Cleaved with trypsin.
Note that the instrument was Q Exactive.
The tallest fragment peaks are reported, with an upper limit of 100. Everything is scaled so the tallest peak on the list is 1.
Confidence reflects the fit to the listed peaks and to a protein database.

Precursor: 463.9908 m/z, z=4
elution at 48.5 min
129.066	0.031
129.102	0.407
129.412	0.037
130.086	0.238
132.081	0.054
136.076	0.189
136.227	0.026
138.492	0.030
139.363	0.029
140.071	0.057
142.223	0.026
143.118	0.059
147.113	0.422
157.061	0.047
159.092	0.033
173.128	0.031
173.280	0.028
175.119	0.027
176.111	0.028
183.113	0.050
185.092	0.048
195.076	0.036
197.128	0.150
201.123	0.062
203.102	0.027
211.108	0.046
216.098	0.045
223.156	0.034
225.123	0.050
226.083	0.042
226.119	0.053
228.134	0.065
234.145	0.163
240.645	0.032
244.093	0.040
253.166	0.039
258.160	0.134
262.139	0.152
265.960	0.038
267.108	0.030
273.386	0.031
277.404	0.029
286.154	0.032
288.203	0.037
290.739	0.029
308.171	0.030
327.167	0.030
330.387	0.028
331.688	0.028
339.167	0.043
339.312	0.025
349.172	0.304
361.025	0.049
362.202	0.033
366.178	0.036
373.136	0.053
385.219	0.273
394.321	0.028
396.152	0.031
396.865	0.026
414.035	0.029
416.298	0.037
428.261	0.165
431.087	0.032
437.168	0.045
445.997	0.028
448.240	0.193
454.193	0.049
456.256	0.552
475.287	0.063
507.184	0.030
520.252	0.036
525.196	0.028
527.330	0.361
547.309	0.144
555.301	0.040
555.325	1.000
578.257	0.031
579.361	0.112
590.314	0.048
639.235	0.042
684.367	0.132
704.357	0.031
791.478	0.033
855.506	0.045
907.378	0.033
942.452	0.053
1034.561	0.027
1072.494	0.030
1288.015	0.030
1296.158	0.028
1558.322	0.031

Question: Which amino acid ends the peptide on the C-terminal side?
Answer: K (lysine).

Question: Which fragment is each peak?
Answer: y1 (147.113) | y2 (262.139) | y3 (349.172) | y4 (448.240) | y5 (547.309) | y6 (684.367) | y8 (942.452) | b3 (385.219) | b4 (456.256) | b5 (555.325) | y1-H2O (129.102) | y1-NH3 (130.086) | b2-NH3 (253.166) | a4 (428.261) | a5 (527.330) | internal-NE-CO (216.098) | internal-NE-H2O (226.083) | internal-LN (228.134) | internal-NE (244.093) | internal-EH (267.108) | internal-EHV (366.178) | internal-NEE (373.136) | internal-EEH (396.152) | internal-EEEH (525.196)

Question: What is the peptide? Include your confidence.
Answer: IRDAVLNEEEHVVSDK, 99%

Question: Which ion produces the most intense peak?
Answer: At m/z 555.325 the ion is b5, which denotes the first 5 residues (IRDAV), charge 1+.

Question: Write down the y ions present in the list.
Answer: y1, y2, y3, y4, y5, y6 and y8.

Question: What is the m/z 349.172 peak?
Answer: The signal at m/z 349.172 is annotated y3: the last 3 residues (SDK), charge 1+.

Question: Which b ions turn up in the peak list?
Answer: b3, b4 and b5.